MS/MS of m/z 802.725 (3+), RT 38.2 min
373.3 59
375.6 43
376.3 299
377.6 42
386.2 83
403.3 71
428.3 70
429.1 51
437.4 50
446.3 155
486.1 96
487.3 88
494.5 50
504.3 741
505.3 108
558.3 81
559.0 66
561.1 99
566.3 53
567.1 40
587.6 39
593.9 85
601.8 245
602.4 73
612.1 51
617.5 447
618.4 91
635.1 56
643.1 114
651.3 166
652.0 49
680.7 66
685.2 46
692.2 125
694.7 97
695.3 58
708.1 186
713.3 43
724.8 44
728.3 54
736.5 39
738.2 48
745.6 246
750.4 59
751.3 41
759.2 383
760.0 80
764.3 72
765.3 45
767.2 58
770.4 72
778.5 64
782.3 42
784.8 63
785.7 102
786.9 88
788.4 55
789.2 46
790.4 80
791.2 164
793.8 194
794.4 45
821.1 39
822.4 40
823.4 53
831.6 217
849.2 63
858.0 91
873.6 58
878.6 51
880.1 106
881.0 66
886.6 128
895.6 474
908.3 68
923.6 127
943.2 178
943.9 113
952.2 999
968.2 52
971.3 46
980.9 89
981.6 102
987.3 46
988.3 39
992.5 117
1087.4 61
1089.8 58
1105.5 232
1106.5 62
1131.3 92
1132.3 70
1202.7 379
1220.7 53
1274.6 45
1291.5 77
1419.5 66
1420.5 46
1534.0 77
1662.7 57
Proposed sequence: NM[+15.9949]ALDMGNEIDAQNQQIQK[+229.1629], very strong
Mods: oxidation on M2 and a TMT 6/10/11-plex tag on K19
Molecular formula: C95[13C]4H165N28[15N]O36S2
Theoretical neutral mass: 2405.1518 Da
Protein match: Synaptosomal-associated protein 23 (Snap23, O09044)
Protein positions: 167-185
Identified fragments: 376.3: y1, 504.3: y2, 617.5: y3, 745.6: y4, 873.6: y5, 558.3: y7++, 593.9: y8++, 651.3: y9++, 708.1: y10++, 858.0: y13++, 923.6: y14++, 980.9: y15++, 446.3: b4, 561.1: b5, 692.2: b6, 992.5: b9, 1105.5: b10, 1220.7: b11, 1291.5: b12, 1419.5: b13, 831.6: b15++, 895.6: b16++, 952.2: b17++, 428.3: b4-H2O, 601.8: b11-H2O++, 886.6: b16-H2O++, 943.2: b17-H2O++, 505.3: y2 isotope, 618.4: y3 isotope, 1106.5: b10 isotope, 1420.5: b13 isotope

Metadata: Organisms in this study: Homo sapiens and Mus musculus. Recorded for this sample: material: sorted blood reticulocytes; method: TMT multiplexed, SPS-MS3 with FAIMS; fraction: BPRP fraction 06. Digestion protease: trypsin. For these spectra the fragmentation method was CID. Low-resolution MS/MS; allow 0.5 m/z on fragment masses.